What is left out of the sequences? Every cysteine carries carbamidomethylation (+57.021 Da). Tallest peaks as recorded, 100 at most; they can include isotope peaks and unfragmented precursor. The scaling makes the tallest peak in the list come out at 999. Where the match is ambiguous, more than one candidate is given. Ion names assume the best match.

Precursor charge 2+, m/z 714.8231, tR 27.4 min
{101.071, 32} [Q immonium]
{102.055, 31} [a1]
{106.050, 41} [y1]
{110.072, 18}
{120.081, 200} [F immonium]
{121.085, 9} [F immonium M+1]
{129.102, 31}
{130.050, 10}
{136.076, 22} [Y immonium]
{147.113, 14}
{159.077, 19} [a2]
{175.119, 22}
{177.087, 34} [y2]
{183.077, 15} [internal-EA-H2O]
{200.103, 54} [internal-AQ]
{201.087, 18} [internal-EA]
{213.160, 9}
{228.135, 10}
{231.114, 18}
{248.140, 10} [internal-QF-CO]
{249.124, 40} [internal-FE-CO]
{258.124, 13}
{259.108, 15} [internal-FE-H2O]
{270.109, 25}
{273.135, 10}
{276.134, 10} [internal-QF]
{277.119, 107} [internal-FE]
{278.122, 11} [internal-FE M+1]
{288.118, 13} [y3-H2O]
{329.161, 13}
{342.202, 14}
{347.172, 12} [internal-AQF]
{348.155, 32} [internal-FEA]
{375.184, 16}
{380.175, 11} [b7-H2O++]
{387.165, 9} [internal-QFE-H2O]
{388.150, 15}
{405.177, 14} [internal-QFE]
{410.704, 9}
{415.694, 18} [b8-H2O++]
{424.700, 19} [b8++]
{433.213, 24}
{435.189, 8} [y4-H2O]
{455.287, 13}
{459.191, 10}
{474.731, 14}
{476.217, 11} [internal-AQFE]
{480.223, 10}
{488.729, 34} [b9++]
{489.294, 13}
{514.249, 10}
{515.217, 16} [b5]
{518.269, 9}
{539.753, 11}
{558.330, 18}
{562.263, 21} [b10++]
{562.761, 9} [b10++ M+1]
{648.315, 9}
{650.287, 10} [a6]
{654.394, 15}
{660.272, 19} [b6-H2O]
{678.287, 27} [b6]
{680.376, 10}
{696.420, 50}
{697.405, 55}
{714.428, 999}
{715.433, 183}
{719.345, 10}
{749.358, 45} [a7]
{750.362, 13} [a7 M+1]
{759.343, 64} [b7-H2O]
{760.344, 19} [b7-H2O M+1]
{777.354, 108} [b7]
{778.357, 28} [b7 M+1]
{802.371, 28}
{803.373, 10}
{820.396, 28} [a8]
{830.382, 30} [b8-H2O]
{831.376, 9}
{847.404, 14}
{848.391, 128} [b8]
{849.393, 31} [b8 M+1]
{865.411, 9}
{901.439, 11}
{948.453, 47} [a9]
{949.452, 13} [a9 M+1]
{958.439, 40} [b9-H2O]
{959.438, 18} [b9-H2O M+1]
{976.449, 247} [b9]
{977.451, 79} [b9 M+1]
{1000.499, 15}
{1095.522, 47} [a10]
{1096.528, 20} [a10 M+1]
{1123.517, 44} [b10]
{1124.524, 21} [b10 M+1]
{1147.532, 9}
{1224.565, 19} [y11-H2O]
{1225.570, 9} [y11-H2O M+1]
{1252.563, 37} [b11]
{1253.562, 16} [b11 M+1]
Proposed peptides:
- EGGRDYVAQFEAS, probability 0.99
Elemental formula: C61H89N17O23
Theoretical neutral mass: 1427.6317 Da
Bond coverage: 8 of 12
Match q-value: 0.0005
Cleavage: one end was not made by the enzyme
Order not fixed by the main ion series: E1-D5

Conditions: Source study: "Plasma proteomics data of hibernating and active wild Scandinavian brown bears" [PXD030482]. Sample organism: Ursus arctos arctos. Protein digestion was performed with trypsin. The mass spectrometer used was Q Exactive HF, with HCD as the fragmentation method.